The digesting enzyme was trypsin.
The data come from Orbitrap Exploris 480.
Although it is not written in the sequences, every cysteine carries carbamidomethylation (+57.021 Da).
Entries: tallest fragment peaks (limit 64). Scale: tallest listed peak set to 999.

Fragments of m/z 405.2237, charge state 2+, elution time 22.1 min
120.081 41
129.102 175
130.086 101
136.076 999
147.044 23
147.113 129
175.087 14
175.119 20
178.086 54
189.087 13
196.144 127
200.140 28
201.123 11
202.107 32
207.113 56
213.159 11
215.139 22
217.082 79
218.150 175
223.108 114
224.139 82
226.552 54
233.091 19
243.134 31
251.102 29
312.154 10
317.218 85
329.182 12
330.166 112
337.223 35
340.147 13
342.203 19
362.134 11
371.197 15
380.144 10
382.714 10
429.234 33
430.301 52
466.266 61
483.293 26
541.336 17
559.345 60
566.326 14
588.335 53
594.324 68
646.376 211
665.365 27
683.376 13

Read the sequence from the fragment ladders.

Given a precursor m/z of 405.2237 and a charge of 2+, the neutral mass equals 808.433 Da.

The y-ion series, read from the C-terminus, with a start of 19.018 (water plus a proton):
y1 147.113: +128.095 = K
y2 218.150: +71.037 = A
y3 317.218: +99.068 = V
y4 430.301: +113.083 = L/I
y5 559.345: +129.044 = E
y6 646.376: +87.031 = S
What remains between the final y ion and the whole peptide (MH+)? 163.06 = Y

Beginning at a proton (1.007), read the b ions from the N-terminus:
b2 251.102: +250.095 = a gap consistent with S + Y
b3 380.144: +129.042 = E

YSEIVAK, calculated mass 808.433 Da, is the peptide that was matched. Caveat: nothing in these steps tells L from I.

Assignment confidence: almost certain
Ion assignments: immonium Y at 136.076; y6+ at 646.376; y2+ at 218.150; y1-H2O+ at 129.102; y1+ at 147.113; a2+ at 223.108; int. SEI at 330.166; y1-NH3+ at 130.086; y3+ at 317.218; int. SE at 217.082; y5+ at 559.345; y4+ at 430.301; int. SEIV at 429.234; int. EI at 243.134; b2+ at 251.102; y2-H2O+ at 200.140; int. EI-CO at 215.139; int. EIV at 342.203; b2-H2O+ at 233.091; y5-H2O+ at 541.336; int. SE-CO at 189.087; y2-NH3+ at 201.123; b3-H2O+ at 362.134; int. IV at 213.159; b3+ at 380.144; int. SEI-H2O at 312.154